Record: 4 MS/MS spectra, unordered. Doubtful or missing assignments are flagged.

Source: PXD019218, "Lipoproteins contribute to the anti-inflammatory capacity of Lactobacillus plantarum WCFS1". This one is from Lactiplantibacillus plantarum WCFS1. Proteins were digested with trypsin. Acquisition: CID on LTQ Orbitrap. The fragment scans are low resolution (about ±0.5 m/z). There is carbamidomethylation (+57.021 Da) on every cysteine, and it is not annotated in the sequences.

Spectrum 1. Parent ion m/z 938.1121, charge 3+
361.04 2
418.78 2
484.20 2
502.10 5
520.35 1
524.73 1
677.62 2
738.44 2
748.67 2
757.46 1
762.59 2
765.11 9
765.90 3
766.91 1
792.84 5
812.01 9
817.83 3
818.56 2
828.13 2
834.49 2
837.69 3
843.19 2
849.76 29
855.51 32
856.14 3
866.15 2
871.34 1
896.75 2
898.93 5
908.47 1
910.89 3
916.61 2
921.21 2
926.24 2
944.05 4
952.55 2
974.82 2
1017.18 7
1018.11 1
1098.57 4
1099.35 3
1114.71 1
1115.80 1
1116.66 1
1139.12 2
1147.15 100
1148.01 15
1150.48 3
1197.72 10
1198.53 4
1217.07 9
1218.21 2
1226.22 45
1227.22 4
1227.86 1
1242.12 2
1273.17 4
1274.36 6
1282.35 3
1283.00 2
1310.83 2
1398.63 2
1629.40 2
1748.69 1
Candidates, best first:
1. TFIGTPYEQM[Oxidation]DCSAFTQAAFAKVGR (fairly confident)
Precursor error: +5.3 ppm
Bonds covered: 6 of 24
Species: Lactiplantibacillus plantarum
Neutral mass: 2811.314 Da
Ion assignments: {"1147.15": "y20++", "1226.22": "y22++", "855.51": "y23+++", "849.76": "y23-H2O+++ or y23-NH3+++", "1197.72": "y21++", "1217.07": "y22-H2O++", "812.01": "y22-H2O+++", "765.11": "b13-H2O++ or y20+++", "1017.18": "y18++", "1098.57": "y19++", "817.83": "y22+++"}

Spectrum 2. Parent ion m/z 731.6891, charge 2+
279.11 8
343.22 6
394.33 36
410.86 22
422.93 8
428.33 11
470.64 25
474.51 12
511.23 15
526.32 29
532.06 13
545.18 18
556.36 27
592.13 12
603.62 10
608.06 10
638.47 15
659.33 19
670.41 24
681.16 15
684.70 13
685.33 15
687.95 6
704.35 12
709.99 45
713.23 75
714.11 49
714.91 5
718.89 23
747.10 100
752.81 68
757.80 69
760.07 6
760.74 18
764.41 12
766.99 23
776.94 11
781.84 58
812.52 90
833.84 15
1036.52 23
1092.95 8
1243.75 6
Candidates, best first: unknown
Neutral mass: 1461.364 Da

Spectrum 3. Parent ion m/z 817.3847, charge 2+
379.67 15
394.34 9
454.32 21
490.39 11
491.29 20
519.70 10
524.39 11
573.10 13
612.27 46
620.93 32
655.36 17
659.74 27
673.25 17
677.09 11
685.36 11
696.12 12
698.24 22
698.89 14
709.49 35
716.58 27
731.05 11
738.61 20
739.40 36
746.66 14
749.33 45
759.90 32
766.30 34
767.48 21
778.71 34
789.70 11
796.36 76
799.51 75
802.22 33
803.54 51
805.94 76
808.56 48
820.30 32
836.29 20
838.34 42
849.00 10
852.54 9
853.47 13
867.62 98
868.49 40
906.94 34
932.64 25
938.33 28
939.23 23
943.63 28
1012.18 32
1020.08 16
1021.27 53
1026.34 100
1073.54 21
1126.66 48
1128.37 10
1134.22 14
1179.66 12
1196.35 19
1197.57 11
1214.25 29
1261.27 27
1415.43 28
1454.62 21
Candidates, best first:
1. TTM[Oxidation]SATSAASTTSTTAK (confident)
Precursor error: +2.2 ppm
Bonds covered: 7 of 16
Species: Lactiplantibacillus plantarum
Neutral mass: 1632.755 Da
Ion assignments: {"1026.34": "b11", "867.62": "y9", "796.36": "y8", "808.56": "precursor-H2O++", "1126.66": "y12", "749.33": "b8-H2O", "838.34": "b9", "868.49": "y9 isotope", "709.49": "y7", "820.30": "b9-H2O", "938.33": "y10", "716.58": "y15++", "1196.35": "b13-H2O", "696.12": "b7", "1179.66": "y13-H2O"}

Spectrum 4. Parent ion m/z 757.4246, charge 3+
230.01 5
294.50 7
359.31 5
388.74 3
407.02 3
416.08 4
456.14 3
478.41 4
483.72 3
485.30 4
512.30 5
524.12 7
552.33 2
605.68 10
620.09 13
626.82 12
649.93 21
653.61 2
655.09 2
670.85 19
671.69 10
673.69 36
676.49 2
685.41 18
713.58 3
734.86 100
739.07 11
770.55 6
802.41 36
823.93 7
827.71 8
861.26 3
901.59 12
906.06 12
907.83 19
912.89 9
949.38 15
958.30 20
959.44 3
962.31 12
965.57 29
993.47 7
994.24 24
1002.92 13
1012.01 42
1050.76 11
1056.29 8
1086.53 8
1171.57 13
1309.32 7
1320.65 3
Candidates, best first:
1. AVIATSAQEAIDKAVEGGVLVTK (confident)
Precursor error: -0.4 ppm
Bonds covered: 9 of 22
Species: Lactiplantibacillus plantarum
Neutral mass: 2269.252 Da
Ion assignments: {"734.86": "b15++", "1012.01": "b21++", "802.41": "y8", "673.69": "y7", "994.24": "y20++", "649.93": "b13++", "907.83": "y18++", "685.41": "b14++", "906.06": "b19++", "901.59": "y9", "1050.76": "y21++", "605.68": "y18+++", "456.14": "b5", "676.49": "b14-H2O++"}